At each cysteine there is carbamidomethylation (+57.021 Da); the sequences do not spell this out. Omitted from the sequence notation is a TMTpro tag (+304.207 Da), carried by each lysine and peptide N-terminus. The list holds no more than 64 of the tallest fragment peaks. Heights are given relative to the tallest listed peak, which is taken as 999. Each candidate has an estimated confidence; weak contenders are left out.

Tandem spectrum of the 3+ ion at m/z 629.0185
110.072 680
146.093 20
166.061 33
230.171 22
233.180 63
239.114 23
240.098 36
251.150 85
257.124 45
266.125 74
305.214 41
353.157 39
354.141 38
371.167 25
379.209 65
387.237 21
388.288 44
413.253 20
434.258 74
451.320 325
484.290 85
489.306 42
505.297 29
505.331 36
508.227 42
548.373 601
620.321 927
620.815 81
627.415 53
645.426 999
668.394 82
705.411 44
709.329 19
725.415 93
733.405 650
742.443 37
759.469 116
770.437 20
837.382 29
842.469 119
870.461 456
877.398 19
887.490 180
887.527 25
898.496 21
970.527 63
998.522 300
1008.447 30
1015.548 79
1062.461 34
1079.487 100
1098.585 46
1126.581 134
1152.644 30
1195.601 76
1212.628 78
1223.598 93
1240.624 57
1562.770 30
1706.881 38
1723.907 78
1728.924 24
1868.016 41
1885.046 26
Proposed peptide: EADIHQQNPPK
Assignment confidence: 0.99
Alternatives: none
Mods: only the fixed ones
Calculated mass: 1884.0351 Da
Precursor error: -0.7 ppm
Backbone bonds with an ion: 10 of 10
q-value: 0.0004
Observed mass: 1884.034 Da
Residues whose order the peaks leave open: none
Fragment ions:
110.07 → immonium H
251.15 → internal IH
257.12 → internal QQ
266.13 → internal HQ
305.21 → cleaved tag
371.17 → internal QQN
379.21 → internal IHQ
434.26 → b1+
451.32 → y1+
505.30 → b2+
508.23 → internal HQQN
548.37 → y2+
620.32 → b3+
620.82 → b8++
627.42 → y3-H2O+
645.43 → y3+
705.41 → a4+
733.41 → b4+
742.44 → y4-NH3+
759.47 → y4+
842.47 → a5+
870.46 → b5+
887.53 → y5+
970.53 → a6+
998.52 → b6+
1098.59 → a7+
1126.58 → b7+
1152.64 → y7+
1212.63 → a8+
1223.60 → b8-NH3+
1240.62 → b8+
1885.05 → prec+

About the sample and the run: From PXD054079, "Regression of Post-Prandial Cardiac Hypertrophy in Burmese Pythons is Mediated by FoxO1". The sample was sourced from Python bivittatus. Sample details: material: heart ventricle tissue; mixed: pooled feeding timepoints (TMT multiplex). Cleavage enzyme: trypsin. The measurements were made on Q Exactive HF-X. Charge deconvolution was applied to those fragments whose charge was readable.